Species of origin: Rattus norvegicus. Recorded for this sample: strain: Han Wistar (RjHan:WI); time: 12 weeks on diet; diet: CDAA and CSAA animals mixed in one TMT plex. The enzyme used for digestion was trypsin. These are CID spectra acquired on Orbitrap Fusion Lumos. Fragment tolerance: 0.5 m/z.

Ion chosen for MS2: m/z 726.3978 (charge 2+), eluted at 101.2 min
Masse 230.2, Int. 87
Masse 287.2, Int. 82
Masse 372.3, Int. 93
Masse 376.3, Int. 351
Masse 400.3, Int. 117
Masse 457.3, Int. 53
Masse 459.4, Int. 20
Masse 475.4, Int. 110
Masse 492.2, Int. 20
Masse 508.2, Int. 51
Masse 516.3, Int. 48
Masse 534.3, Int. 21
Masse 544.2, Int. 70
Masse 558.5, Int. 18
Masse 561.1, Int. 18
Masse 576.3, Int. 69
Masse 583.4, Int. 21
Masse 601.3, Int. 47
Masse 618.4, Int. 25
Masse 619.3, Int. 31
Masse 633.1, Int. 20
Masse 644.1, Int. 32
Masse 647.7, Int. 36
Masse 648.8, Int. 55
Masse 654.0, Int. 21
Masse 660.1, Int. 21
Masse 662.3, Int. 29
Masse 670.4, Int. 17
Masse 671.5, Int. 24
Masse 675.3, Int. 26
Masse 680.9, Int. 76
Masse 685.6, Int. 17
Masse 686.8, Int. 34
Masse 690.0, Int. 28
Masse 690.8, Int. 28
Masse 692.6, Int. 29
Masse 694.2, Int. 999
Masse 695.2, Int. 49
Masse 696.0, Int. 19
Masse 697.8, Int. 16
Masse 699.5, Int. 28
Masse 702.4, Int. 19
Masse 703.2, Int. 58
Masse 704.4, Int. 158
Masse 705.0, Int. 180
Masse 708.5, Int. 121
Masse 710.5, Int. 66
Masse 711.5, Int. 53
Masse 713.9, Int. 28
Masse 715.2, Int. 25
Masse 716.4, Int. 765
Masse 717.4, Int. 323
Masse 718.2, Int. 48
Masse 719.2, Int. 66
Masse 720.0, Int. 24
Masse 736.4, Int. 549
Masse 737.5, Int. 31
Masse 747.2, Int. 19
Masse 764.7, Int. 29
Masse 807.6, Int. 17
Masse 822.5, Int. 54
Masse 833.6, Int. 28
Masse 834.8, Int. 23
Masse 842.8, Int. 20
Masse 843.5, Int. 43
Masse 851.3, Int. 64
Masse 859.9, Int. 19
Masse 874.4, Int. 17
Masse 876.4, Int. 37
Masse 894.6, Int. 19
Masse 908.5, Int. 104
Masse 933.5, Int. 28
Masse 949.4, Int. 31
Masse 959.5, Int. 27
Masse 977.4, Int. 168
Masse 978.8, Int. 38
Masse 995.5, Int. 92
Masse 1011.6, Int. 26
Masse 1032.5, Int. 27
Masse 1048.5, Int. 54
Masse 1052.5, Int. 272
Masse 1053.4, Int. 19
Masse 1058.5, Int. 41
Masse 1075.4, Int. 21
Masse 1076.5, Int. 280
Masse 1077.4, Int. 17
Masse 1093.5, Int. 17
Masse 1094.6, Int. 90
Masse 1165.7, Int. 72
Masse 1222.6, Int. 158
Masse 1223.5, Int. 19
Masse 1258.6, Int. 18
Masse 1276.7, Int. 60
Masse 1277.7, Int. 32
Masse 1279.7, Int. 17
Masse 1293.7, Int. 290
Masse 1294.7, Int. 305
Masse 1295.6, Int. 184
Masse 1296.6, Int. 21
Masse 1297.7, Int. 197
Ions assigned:
* 287.2 = b1
* 372.3 = a2
* 376.3 = y1
* 400.3 = b2
* 475.4 = y2
* 516.3 = a4
* 576.3 = y3
* 601.3 = b5
* 716.4 = b6
* 736.4 = y4
* 737.5 = y4 isotope
* 876.4 = b7
* 908.5 = y6
* 949.4 = a8
* 959.5 = b8-H2O
* 977.4 = b8
* 995.5 = y7
* 1048.5 = a9
* 1052.5 = y8
* 1053.4 = y8 isotope
* 1058.5 = b9-H2O
* 1076.5 = b9
* 1077.4 = b9 isotope
* 1165.7 = y9
Likeliest peptide: [+229.1629]-GLGSGDC[+57.0215]TVK[+229.1629] (99%)
Mods: a TMT 6/10/11-plex tag on the N-terminus, carbamidomethylation on C7 and a TMT 6/10/11-plex tag on K10
Monoisotopic mass: 1450.7856 Da
Matched intensity: 40%
Measured neutral mass: 1450.781 Da
Order not shown by the fragments: none